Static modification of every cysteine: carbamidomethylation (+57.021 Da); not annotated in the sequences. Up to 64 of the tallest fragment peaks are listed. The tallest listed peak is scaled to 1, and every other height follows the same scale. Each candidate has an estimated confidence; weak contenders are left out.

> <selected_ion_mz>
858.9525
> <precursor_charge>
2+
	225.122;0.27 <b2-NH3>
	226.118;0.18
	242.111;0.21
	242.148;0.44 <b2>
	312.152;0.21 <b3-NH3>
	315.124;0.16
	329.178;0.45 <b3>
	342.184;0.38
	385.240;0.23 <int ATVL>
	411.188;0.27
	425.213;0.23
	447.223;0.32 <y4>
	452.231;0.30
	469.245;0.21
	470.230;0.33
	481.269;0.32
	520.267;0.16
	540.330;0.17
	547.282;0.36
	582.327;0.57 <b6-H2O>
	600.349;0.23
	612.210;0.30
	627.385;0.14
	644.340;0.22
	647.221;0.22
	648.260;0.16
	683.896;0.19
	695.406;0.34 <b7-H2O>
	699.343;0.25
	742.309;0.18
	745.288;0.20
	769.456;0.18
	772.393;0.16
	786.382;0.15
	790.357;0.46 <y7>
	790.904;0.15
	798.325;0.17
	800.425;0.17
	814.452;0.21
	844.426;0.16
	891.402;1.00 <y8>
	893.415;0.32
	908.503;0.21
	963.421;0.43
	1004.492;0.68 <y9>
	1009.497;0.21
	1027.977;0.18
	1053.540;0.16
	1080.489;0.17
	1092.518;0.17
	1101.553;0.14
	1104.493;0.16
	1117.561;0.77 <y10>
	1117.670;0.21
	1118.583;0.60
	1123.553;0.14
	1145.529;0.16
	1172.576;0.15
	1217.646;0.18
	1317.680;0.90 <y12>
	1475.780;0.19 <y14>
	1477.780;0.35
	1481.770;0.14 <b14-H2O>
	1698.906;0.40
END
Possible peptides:
#1 IQSATVLLTEDVNDAK (99%)
PTMs: none | Theoretical neutral mass: 1715.8941 Da | Precursor error: -2.2 ppm | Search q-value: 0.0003 | Protein match: F-box only protein 22 (Fbxo22, Q78JE5) | Residues: 284-299 | Neutral mass: 1715.890 Da | Residues the ladder does not order: I1-Q2, T5-V6, E10-V12, N13-K16

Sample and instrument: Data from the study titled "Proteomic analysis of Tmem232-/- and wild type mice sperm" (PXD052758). The sample was prepared from Mus musculus. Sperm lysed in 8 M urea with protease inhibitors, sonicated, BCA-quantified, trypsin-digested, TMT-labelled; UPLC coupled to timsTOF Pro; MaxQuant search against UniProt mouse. Conditions of this sample: material: sperm from caudal epididymis; time: 8 weeks old; multiplexed genotypes: Tmem232 knockout and wild type. The peptides come from proteins digested with trypsin. The mass spectrometer used for acquisition was timsTOF Pro. Charge deconvolution was applied to those fragments whose charge was readable.